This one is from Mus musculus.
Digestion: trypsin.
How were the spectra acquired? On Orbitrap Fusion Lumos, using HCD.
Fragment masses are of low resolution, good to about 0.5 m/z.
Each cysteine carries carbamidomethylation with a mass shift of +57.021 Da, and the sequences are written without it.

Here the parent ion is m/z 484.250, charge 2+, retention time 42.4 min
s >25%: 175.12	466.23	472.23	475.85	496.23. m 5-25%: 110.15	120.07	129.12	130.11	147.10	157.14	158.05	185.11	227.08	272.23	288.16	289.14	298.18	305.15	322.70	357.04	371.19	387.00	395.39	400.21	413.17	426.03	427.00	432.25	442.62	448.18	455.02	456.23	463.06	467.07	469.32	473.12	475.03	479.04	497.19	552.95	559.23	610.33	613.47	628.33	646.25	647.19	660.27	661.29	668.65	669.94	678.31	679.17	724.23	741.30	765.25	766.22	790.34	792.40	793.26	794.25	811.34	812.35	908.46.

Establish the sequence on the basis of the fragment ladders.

Precursor: m/z 484.250; charge: 2+; neutral mass: 966.485 Da.

The y-ion series, read from the C-terminus, with a start of 19.018 (water plus a proton):
y1 175.12: +156.10 = R
y? 496.23: +321.11 = a stretch that the mass alone does not identify
y? 724.23: +228.00 = a gap (could be D + L/I, or E + V, or M + P, or N + N, in either order)
y? 811.34: +87.11 = S
Step from the last y ion to MH+: 156.15 = R

b series, reading in from the N-terminus, initial value a proton (1.007):
b? 472.23: +471.22 = a stretch that the mass alone does not identify
b? 559.23: +87.00 = S
b? 646.25: +87.02 = S
b? 793.26: +147.01 = F
Last b ion to MH+ minus water: 156.22 = R

These steps get as far as RS(228.00 Da)SSFR, leaving the gaps open.

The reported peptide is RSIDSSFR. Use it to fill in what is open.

ID accounts for the 228.00 gap (calc. 228.111).
Calculated mass 966.488 Da; observed 966.485 Da.

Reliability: 99%
Explained peaks:
  175.12 y(1)
  496.23 y(4)
  724.23 y(6)
  811.34 y(7)
  472.23 b(4)
  559.23 b(5)
  646.25 b(6)
  793.26 b(7)
  157.14 y(1)-18
  158.05 y(1)-17
  305.15 y(2)-17
  227.08 b(2)-17
  628.33 b(6)-18
  129.12 a(1)
  475.03 prec-18(2+)
  120.07 F immonium
  473.12 b(4)+i
  497.19 y(4)+i
  647.19 b(6)+i
  812.35 y(7)+i